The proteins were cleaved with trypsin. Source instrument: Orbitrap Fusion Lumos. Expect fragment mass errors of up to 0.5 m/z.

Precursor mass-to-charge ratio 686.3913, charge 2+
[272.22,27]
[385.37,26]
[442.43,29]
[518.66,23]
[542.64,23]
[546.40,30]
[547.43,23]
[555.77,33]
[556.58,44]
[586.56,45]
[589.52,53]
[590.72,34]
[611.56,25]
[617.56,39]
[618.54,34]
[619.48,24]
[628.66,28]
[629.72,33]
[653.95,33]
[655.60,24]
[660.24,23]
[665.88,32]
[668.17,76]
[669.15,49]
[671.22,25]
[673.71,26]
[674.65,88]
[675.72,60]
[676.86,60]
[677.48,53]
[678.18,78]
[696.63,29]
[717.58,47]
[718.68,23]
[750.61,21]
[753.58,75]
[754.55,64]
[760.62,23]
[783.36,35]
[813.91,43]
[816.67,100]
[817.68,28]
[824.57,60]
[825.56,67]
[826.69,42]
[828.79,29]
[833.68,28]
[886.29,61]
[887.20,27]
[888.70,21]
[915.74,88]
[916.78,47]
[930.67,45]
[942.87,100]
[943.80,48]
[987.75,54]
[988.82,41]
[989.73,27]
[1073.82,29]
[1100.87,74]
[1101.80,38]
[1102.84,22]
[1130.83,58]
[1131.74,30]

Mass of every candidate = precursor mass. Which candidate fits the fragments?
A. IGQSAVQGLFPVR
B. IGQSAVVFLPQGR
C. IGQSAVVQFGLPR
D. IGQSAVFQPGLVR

The answer is C. Count of matched b and y ions: 6 for A, 7 for B, 15 for C and 6 for D.

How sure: 99%
Fragment ions:
272.22 → y2+
385.37 → y3+
442.43 → y4+
556.58 → b6+
589.52 → y5+
655.60 → b7+
677.48 → p-H2O++
717.58 → y6+
718.68 → y6+ isotope
816.67 → y7+
817.68 → y7+ isotope
915.74 → y8+
916.78 → y8+ isotope
930.67 → b9+
987.75 → b10+
988.82 → b10+ isotope
1073.82 → y10+
1100.87 → b11+
1101.80 → b11+ isotope